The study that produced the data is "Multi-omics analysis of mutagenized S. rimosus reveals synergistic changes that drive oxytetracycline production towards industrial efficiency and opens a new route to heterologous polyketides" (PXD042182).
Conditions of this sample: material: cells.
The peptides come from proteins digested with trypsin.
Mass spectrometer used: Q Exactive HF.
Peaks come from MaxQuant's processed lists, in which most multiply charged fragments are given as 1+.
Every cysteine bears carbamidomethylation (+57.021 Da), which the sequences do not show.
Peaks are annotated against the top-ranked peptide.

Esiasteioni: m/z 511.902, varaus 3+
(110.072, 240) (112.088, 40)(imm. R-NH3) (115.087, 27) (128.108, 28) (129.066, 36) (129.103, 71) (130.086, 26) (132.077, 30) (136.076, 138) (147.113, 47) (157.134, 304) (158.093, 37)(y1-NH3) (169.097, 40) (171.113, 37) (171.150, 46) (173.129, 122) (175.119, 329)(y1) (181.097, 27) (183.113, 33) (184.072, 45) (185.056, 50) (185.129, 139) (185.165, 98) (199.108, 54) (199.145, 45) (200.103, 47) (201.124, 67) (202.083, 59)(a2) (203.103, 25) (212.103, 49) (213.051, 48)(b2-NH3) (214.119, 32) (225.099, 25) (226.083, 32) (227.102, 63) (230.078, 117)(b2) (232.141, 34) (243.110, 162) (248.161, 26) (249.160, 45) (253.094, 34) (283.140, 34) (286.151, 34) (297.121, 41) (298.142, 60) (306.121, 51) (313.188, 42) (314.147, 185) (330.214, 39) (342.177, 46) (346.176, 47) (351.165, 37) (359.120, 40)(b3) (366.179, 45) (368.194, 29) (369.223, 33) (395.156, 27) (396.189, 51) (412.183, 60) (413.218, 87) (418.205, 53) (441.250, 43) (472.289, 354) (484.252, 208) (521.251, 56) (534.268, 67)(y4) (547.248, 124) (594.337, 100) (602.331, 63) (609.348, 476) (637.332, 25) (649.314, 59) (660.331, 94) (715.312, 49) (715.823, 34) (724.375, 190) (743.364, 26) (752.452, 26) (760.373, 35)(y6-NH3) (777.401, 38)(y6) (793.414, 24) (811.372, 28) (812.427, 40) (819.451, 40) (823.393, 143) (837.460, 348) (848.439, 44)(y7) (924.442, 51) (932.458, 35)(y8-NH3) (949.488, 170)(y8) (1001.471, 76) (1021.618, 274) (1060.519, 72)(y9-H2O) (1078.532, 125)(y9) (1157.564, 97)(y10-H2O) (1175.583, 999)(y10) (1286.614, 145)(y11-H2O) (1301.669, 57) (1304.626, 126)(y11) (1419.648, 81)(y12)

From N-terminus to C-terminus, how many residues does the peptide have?
It contains 13 residues.

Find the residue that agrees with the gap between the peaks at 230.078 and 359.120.
The spacing comes out at 129.042. That corresponds to glutamate (E), residue mass 129.043.

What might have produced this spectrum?
NDEPETASRPFDR
Posterior probability: 0.99